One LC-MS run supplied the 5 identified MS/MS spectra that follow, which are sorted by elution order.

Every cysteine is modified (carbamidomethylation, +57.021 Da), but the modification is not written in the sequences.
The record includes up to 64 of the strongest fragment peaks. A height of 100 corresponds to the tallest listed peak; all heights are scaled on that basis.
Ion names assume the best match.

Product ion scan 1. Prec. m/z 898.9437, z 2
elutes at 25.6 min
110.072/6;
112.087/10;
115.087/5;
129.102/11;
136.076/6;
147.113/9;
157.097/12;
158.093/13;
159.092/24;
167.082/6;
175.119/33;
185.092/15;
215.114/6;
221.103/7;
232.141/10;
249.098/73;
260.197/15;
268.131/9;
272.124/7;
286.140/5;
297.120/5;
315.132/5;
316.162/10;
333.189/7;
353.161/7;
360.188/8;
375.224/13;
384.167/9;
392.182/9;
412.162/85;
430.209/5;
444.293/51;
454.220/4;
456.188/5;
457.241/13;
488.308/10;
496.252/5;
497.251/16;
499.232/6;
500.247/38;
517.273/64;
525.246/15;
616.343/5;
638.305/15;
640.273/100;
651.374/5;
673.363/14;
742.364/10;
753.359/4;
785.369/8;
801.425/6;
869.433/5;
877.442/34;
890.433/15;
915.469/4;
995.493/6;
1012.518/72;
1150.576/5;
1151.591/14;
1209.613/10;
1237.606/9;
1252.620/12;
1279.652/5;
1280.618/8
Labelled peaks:
  112.087 imm(R-17)
  158.093 y1-17
  159.092 imm(W)
  175.119 y1
  215.114 y2-17
  232.141 y2
  268.131 int PST-18
  286.140 int PST
  297.120 b3-18
  315.132 b3
  316.162 y3-17
  333.189 y3
  496.252 int PNQGV
  499.232 int PSWQ
  500.247 y5-17
  517.273 y5
  616.343 y6
  673.363 y7
  785.369 b6
  801.425 y8
  890.433 precursor-17^2
  915.469 y9
  995.493 y10-17
  1012.518 y10
  1151.591 y11-17
  1252.620 a11
  1279.652 y12-17
  1280.618 b11
Best match: [Carbamyl]-SPSWQRPNQGVPSTGR (confidence 99%)

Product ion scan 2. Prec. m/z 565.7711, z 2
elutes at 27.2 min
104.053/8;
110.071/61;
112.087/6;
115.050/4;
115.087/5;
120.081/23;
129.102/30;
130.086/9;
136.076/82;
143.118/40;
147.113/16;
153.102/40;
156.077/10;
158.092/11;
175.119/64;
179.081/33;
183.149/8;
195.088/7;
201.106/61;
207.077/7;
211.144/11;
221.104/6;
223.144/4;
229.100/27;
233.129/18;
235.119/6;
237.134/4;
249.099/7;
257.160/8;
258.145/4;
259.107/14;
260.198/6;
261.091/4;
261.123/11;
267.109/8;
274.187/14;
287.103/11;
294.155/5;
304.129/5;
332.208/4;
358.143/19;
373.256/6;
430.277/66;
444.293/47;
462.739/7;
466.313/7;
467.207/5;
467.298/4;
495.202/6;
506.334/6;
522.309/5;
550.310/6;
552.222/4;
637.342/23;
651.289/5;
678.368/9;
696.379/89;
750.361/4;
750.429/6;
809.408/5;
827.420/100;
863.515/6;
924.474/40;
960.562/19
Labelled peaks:
  104.053 imm(M)
  110.071 imm(H)
  112.087 imm(R-17)
  136.076 imm(Y)
  158.092 y1-17
  175.119 y1
  179.081 a1
  195.088 int HG
  201.106 int PM-28
  207.077 b1
  229.100 int PM
  249.099 int EH-18
  257.160 y2-17
  261.091 int ME
  267.109 int EH
  274.187 y2
  294.155 int HGV
  304.129 b2
  358.143 int PME
  373.256 y3
  430.277 y4
  462.739 y8^2
  495.202 int PMEH
  550.310 y5-17
  552.222 int PMEHG
  651.289 int PMEHGV
  678.368 y6-18
  696.379 y6
  809.408 y7-18
  827.420 y7
  924.474 y8
Best match: [Carbamyl]-YPMEHGVVR (confidence 99%)

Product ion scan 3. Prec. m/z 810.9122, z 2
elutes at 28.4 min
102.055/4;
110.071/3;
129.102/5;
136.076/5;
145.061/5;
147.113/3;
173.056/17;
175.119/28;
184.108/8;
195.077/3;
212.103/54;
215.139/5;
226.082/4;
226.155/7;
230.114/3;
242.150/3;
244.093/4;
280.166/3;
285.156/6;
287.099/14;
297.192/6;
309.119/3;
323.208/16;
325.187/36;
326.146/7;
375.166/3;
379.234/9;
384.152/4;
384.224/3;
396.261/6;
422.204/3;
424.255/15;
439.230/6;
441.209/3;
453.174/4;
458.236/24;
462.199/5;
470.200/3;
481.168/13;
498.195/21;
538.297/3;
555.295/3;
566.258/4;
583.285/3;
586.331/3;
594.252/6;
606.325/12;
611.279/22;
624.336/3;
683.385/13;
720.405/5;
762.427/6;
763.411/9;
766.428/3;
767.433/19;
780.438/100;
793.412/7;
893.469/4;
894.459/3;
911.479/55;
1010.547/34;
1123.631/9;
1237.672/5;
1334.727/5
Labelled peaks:
  102.055 imm(E)
  145.061 a1
  173.056 b1
  175.119 y1
  184.108 int NP-28
  212.103 int NP
  226.155 int PK
  287.099 b2
  297.192 int KPA
  323.208 int PPK
  325.187 int PNL
  326.146 int NPN
  384.152 b3
  424.255 int PNLV
  439.230 int NPNL
  441.209 y4-17
  458.236 y4
  470.200 a4
  481.168 b4-17
  498.195 b4
  555.295 int PNLVM
  583.285 a5
  586.331 y5
  594.252 b5-17
  606.325 int PPKPAD
  611.279 b5
  683.385 y6
  762.427 y7-18
  763.411 y7-17
  780.438 y7
  893.469 y8-18
  894.459 y8-17
  911.479 y8
  1010.547 y9
  1123.631 y10
  1237.672 y11
  1334.727 y12
Best match: [Carbamyl]-ENPNLVMPPKPADR (confidence 99%)

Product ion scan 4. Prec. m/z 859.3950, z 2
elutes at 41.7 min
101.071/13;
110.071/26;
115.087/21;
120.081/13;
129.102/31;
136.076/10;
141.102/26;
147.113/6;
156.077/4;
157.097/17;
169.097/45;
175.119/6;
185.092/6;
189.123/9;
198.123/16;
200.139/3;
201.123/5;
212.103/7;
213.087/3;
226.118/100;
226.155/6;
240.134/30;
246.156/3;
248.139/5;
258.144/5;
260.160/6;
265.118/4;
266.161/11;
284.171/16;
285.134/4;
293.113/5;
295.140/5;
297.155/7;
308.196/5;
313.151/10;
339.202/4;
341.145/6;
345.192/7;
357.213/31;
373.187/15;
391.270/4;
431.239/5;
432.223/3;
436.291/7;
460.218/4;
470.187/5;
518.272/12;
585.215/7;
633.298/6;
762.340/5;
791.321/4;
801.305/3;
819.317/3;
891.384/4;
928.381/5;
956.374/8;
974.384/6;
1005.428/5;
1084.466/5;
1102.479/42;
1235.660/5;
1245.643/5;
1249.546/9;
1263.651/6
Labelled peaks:
  101.071 imm(Q)
  110.071 imm(H)
  120.081 imm(F)
  129.102 a1
  147.113 y1
  157.097 b1
  185.092 int SP
  212.103 int PN
  226.118 b2-18
  266.161 y2-18
  284.171 y2
  285.134 int FH
  295.140 int SPQ-18
  313.151 int SPQ
  341.145 int PNE
  373.187 int PQF
  431.239 y3
  460.218 int SPQF
  470.187 int PNEE
  518.272 y4
  585.215 int PNEED
  633.298 y5
  762.340 y6
  891.384 y7
  1005.428 y8
  1084.466 y9-18
  1102.479 y9
  1249.546 y10
Best match: [Carbamyl]-LSPQFPNEEDSFHK (confidence 99%)

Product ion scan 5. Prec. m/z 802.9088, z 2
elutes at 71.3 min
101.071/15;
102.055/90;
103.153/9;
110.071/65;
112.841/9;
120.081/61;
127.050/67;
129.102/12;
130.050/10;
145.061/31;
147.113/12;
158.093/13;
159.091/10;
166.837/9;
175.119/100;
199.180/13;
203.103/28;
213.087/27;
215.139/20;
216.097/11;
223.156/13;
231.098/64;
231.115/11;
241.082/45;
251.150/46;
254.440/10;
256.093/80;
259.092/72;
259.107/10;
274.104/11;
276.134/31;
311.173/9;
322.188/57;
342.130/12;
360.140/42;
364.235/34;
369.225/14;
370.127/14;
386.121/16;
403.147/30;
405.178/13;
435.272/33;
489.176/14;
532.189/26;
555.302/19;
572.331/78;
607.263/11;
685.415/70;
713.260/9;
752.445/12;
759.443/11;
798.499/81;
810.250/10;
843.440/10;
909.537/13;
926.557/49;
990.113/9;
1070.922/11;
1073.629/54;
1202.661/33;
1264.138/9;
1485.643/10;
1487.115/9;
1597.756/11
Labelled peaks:
  101.071 imm(Q)
  102.055 imm(E)
  110.071 imm(H)
  120.081 imm(F)
  145.061 b1
  158.093 y1-17
  175.119 y1
  223.156 int LH-28
  231.098 int EE-28
  241.082 int EE-18
  251.150 int LH
  256.093 b2-18
  259.092 int EE
  274.104 b2
  276.134 int FQ
  322.188 y2
  364.235 int LLH
  403.147 b3
  405.178 int EFQ
  435.272 y3
  532.189 b4
  555.302 y4-17
  572.331 y4
  685.415 y5
  798.499 y6
  909.537 y7-17
  926.557 y7
  1073.629 y8
  1202.661 y9
Best match: [Carbamyl]-TEEEFQLLHIFR (confidence 99%)

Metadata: Organism(s): Homo sapiens. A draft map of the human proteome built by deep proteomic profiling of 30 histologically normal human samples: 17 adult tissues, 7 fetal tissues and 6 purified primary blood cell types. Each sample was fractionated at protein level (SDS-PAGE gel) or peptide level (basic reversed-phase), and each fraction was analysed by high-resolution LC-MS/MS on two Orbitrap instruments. Conditions of this sample: clinical group: histologically normal; time: adult; material: monocytes; extract: basic reversed-phase peptide fractionation; method: basic reversed-phase fractionation, LTQ Orbitrap Velos; fraction: 16. Digestion of the proteins employed trypsin. Ion dissociation was performed by HCD.